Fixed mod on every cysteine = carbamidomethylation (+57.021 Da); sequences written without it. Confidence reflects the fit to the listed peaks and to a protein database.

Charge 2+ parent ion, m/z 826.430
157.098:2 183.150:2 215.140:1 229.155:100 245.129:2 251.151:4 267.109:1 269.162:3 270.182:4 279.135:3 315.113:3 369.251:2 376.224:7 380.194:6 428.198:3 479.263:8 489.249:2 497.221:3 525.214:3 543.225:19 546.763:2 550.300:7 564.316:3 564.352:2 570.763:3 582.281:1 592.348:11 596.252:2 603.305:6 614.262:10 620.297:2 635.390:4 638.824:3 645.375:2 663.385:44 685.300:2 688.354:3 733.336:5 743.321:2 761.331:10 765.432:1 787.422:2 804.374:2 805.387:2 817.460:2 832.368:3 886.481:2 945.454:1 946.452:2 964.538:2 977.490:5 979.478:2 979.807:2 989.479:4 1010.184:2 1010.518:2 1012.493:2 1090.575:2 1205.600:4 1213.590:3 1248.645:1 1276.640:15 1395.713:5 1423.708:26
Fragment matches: y2 = 229.155, FP internal = 245.129, b2 = 251.151, HE internal = 267.109, PGC internal = 315.113, y3 = 376.224, b3 = 380.194, PGCL internal = 428.198, b4 = 479.263, b9^2 = 489.249, PGCLD internal = 543.225, a5 = 564.352, b5 = 592.348, b11^2 = 603.305, PGCLDA internal = 614.262, a6 = 635.390, b12^2 = 638.824, b6-18 = 645.375, b6 = 663.385, b8 = 817.460, b9 = 977.490, y9 = 989.479, b10 = 1090.575, b11 = 1205.600, a12 = 1248.645, b12 = 1276.640, a13 = 1395.713, b13 = 1423.708
What it could be:
  IHEVLAPGCLDAFPL (confident, 99%)
Elemental formula: C76H118N18O21S; Cleavages seen: 11 of 14; Precursor neutral mass: 1650.845 Da

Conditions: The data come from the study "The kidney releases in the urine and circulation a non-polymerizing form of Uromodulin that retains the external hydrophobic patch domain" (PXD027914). The specimen is from Homo sapiens. Sample conditions: method: Orbitrap Fusion Lumos, chymotrypsin digest, EThcD. enzyme=chymotrypsin. Fragmentation | HCD.